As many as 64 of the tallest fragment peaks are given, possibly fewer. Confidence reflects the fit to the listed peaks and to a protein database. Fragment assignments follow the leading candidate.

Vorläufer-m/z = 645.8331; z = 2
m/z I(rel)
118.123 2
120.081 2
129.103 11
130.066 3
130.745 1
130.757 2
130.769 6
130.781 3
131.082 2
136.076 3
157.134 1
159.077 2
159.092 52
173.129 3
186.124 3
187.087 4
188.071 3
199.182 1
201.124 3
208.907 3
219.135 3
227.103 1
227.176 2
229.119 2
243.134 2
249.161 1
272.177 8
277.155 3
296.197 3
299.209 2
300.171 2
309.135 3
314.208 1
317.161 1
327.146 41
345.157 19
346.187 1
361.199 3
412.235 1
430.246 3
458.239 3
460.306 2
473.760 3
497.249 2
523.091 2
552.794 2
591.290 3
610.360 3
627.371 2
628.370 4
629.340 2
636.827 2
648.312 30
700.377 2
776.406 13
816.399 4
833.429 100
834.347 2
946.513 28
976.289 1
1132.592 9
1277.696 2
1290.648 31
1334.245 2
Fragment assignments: y2 +RW at 361.199, y4 +TE at 591.290, y5 +G at 648.312, y6 +K at 776.406, y7 +G at 833.429, y8 +I at 946.513, y8++ at 473.760, y9 +W at 1132.592, b2 +GT at 159.077, b3 +W at 345.157, b4 +I at 458.239, b7 +GKG at 700.377, y1-H2O at 187.087, y7-NH3 at 816.399, b3-H2O at 327.146, b5-H2O at 497.249, a2 at 131.082, a3 at 317.161, a4 at 430.246, parent-H2O++ at 636.827, int. GK at 186.124, int. WI-CO at 272.177, int. IGK at 299.209, int. WI at 300.171, imm W at 159.092
Sequence: GTWIGKGTERW
Confidence: very strong, 99%
PTMs: none | Precursor mass error: -0.0 ppm | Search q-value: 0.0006 | Protein: (E3-independent) E2 ubiquitin-conjugating enzyme (UBE2O, Q9C0C9) | Residues: 1045-1055 | Organism: Homo sapiens | Observed mass: 1289.652 Da

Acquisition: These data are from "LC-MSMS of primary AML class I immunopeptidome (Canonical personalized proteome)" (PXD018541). Species of origin: Homo sapiens. Conditions of this sample: material: leukemic blasts; clinical group: acute myeloid leukemia; extract: MHC class I peptides. The workflow contained no protease digestion step. Recorded on Q Exactive HF.